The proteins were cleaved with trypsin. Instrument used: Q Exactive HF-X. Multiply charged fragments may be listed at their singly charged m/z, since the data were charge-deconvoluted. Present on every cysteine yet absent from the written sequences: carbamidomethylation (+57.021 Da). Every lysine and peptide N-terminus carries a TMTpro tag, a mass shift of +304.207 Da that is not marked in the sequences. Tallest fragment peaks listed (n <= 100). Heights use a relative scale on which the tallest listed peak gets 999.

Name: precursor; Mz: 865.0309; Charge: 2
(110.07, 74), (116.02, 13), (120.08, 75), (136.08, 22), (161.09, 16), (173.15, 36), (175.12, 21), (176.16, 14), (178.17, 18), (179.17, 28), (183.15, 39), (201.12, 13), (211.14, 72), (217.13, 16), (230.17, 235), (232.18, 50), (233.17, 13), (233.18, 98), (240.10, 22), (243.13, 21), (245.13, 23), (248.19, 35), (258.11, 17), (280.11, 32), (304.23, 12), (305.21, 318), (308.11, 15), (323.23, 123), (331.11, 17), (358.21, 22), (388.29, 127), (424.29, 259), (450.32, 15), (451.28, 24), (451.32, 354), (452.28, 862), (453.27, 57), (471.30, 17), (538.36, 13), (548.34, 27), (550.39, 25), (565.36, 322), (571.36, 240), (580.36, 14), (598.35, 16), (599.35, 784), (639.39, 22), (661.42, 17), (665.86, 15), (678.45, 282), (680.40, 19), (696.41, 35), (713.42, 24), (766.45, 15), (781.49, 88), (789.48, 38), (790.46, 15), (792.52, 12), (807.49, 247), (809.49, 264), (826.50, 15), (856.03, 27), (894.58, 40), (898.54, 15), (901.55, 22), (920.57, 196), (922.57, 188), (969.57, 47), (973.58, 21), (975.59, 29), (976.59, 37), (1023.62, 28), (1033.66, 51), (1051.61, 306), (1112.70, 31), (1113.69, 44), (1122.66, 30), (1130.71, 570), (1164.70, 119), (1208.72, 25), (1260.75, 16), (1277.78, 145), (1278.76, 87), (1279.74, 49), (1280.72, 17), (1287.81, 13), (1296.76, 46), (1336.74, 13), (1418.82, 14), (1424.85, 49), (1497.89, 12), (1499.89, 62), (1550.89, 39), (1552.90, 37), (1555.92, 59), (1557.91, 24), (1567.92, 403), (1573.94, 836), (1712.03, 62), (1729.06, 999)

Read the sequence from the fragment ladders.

Precursor neutral mass is 1728.047 Da (m/z 865.0309, charge state 2+).

The y ions, taken from the C-terminus, build up from water plus a proton (19.018):
y1 451.32: +432.30 = K(+304.21)
y2 565.36: +114.04 = N
y3 678.45: +113.09 = L/I
y4 807.49: +129.04 = E
y5 920.57: +113.08 = L/I
y6 1033.66: +113.09 = L/I
y7 1130.71: +97.05 = P
y8 1277.78: +147.07 = F
Between the last y ion and the whole peptide (MH+): 451.27 = F with the terminal +304.21

For the b series, read from the N-terminus and start from a proton (1.007):
b1 452.28: +451.27 = F with the terminal +304.21
b2 599.35: +147.07 = F
b3 696.41: +97.06 = P
b4 809.49: +113.08 = L/I
b5 922.57: +113.08 = L/I
b6 1051.61: +129.04 = E
b7 1164.70: +113.09 = L/I
From the final b ion to the whole peptide (MH+ minus water): 546.34 = a gap consistent with K(+304.21) + N

The sequence assigned to this spectrum is FFPLLELNK, and its computed mass is 1728.047 Da. The masses do not tell L from I, so that choice is not read from the ladders.

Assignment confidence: 0.99
Peak identities:
  120.08 Imm-F
  183.15 int PL-28
  211.14 int PL
  217.13 int FP-28
  243.13 int LE
  245.13 int FP
  305.21 whole tag
  358.21 int FPL
  424.29 a1
  451.32 y1
  452.28 b1
  453.27 int PLLE
  471.30 int FPLL
  548.34 y2-17
  565.36 y2
  571.36 a2
  599.35 b2
  639.39 y8(2+)
  661.42 y3-17
  678.45 y3
  680.40 int PLLELN
  696.41 b3
  781.49 a4
  789.48 y4-18
  790.46 y4-17
  807.49 y4
  809.49 b4
  856.03 prec-18(2+)
  894.58 a5
  920.57 y5
  922.57 b5
  1023.62 a6
  1033.66 y6
  1051.61 b6
  1112.70 y7-18
  1113.69 y7-17
  1130.71 y7
  1164.70 b7
  1277.78 y8
  1729.06 prec